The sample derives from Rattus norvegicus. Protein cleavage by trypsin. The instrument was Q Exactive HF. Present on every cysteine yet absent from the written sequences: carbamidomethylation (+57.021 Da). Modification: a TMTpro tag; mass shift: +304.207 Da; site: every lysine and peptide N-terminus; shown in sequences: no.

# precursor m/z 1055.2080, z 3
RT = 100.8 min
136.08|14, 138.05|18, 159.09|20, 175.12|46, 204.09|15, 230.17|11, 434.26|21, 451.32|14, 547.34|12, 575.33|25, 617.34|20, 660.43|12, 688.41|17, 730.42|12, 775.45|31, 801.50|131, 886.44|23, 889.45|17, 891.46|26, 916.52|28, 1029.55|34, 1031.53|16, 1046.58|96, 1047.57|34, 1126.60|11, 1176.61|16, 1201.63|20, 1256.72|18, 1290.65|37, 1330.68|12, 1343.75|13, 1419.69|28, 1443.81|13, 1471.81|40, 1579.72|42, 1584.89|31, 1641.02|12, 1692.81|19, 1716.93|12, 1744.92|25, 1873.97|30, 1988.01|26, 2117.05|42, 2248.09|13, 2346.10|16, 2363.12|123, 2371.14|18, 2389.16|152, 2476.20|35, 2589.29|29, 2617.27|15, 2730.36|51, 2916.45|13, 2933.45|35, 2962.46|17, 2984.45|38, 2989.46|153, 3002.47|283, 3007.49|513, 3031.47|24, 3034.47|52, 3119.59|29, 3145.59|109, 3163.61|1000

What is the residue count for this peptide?
The peptide is 23 residues long.

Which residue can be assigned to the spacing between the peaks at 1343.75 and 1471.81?
The gap equals 128.06 and corresponds to glutamine (Q), which has a residue mass of 128.06.

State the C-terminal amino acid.
R = arginine.

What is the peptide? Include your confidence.
1. EILDRDPLSQLCENEMDLIWTLR	confident

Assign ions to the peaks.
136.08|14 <?>, 138.05|18 <?>, 159.09|20 <Imm-W>, 175.12|46 <y1>, 204.09|15 <?>, 230.17|11 <?>, 434.26|21 <b1>, 451.32|14 <?>, 547.34|12 <b2>, 575.33|25 <y4>, 617.34|20 <?>, 660.43|12 <b3>, 688.41|17 <y5>, 730.42|12 <?>, 775.45|31 <b4>, 801.50|131 <y6>, 886.44|23 <?>, 889.45|17 <?>, 891.46|26 <?>, 916.52|28 <y7>, 1029.55|34 <b6-NH3>, 1031.53|16 <?>, 1046.58|96 <b6>, 1047.57|34 <y8>, 1126.60|11 <b7-NH3>, 1176.61|16 <y9>, 1201.63|20 <?>, 1256.72|18 <b8>, 1290.65|37 <y10>, 1330.68|12 <?>, 1343.75|13 <b9>, 1419.69|28 <y11>, 1443.81|13 <a10>, 1471.81|40 <b10>, 1579.72|42 <y12>, 1584.89|31 <b11>, 1641.02|12 <?>, 1692.81|19 <y13>, 1716.93|12 <a12>, 1744.92|25 <b12>, 1873.97|30 <b13>, 1988.01|26 <b14>, 2117.05|42 <b15>, 2248.09|13 <b16>, 2346.10|16 <b17-NH3>, 2363.12|123 <b17>, 2371.14|18 <y19-H2O>, 2389.16|152 <y19>, 2476.20|35 <b18>, 2589.29|29 <b19>, 2617.27|15 <y21>, 2730.36|51 <y22>, 2916.45|13 <?>, 2933.45|35 <?>, 2962.46|17 <?>, 2984.45|38 <?>, 2989.46|153 <?>, 3002.47|283 <?>, 3007.49|513 <?>, 3031.47|24 <?>, 3034.47|52 <?>, 3119.59|29 <?>, 3145.59|109 <?>, 3163.61|1000 <prec>

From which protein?
Phosphatidylinositol 4,5-bisphosphate 3-kinase catalytic subunit beta isoform (Pik3cb, Q9Z1L0), residues 540 to 562.